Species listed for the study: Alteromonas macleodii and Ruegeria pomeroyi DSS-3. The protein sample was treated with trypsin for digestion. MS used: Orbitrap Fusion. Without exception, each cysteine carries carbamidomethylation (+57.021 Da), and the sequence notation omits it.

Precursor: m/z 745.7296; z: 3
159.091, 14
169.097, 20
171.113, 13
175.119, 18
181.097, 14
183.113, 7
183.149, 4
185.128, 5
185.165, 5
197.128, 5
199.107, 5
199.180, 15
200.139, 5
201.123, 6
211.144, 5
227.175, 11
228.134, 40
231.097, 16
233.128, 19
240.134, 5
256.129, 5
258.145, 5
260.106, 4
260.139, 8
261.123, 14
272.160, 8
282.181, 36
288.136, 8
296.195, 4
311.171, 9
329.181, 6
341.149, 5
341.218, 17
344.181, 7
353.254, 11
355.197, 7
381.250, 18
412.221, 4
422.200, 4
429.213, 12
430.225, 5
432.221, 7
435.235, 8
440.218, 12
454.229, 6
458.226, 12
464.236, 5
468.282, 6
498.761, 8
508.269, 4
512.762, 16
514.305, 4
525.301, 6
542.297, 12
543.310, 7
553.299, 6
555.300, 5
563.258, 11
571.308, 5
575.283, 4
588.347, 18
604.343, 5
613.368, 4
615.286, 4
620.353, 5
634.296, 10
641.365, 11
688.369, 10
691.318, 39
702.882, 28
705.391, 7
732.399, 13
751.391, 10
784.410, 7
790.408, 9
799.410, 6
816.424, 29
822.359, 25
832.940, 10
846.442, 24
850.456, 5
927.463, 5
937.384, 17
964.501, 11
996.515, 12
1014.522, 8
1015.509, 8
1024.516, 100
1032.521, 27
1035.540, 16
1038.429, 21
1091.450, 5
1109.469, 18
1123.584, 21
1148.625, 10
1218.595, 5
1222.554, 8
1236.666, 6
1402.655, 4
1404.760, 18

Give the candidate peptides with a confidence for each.
AGVTELPYPAIVPHSDGSGVIR
Confidence: near certain, 99%

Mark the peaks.
175.12,y1
200.14,a3
228.13,b3
240.13,internal GVT-H2O
258.15,internal GVT
282.18,internal PAI
311.17,b4-H2O
329.18,b4
344.18,internal TEL
381.25,internal PAIV
429.21,internal PYPA
440.22,b5-H2O
458.23,b5
464.24,y9 2+
512.76,y10 2+
542.30,internal PYPAI
543.31,a6
553.30,b6-H2O
571.31,b6
588.35,y6
641.37,internal PYPAIV
702.88,y14 2+
784.41,y15 2+
790.41,y8
832.94,y16 2+
927.46,y9
1024.52,y10
1123.58,y11
1236.67,y12
1404.76,y14
Likely co-fragmented peptide: IPSAVGYQPTLATDMGAMQER, 3+, precursor 746.03. Ions: b2 211.14, y3 432.22, b5 468.28, b6 525.30, y4 563.26, y5 634.30, b7 688.37, y6 691.32, b8 816.42, y7 822.36, y8 937.38, b10 1014.52, y9 1038.43, y10 1109.47, y11 1222.55